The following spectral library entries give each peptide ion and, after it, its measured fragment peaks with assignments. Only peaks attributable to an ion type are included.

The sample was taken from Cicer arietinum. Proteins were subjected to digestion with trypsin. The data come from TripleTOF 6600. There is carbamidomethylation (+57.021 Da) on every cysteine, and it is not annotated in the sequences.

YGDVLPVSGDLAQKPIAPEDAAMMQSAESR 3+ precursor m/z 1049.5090
136.076 262 immonium Y
169.135 75 int PV-CO
175.116 56 y1
187.110 75 int VS
197.129 150 int PV
211.143 75 int LP
221.094 94 b2
262.154 106 y2
272.126 326 int GDV
336.121 999 b3
341.182 112 int PVSG
407.191 412 a4
435.189 206 b4
444.217 118 y4-H2O
456.213 174 int PVSGD
549.256 168 y5
615.248 61 int PEDAAM
677.328 95 y6
711.807 75 y13(2+)
808.359 112 y7
907.443 37 y17-H2O(2+)
916.439 56 y17(2+)
939.411 187 y8
1010.441 94 y9
1081.475 470 y10
1158.550 75 y22(2+)
1196.496 151 y11
1202.073 75 y23(2+)
1300.134 263 y25(2+)
1325.554 56 y12
1356.697 56 y26(2+)
1422.602 924 y13
1493.637 206 y14
2581.250 110 b25-NH3
Certainty: confident, 99%

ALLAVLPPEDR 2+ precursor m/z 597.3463
157.134 136 a2
175.122 136 y1
185.132 45 b2
227.177 91 int LL
298.213 545 b3
369.247 272 b4
468.320 136 b5
613.295 999 y5
726.375 590 y6
825.446 273 y7
896.471 227 y8
1009.563 38 y9
1019.579 91 b10
Certainty: confident, 99%

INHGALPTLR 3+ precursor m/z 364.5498
110.071 164 immonium H
309.129 164 int NHG
358.550 410 parent-H2O(3+)
389.253 656 y3
422.211 164 b4
468.295 246 y4-H2O
486.301 652 y4
493.254 999 b5
606.334 608 b6
804.442 73 b8
Certainty: confident, 99%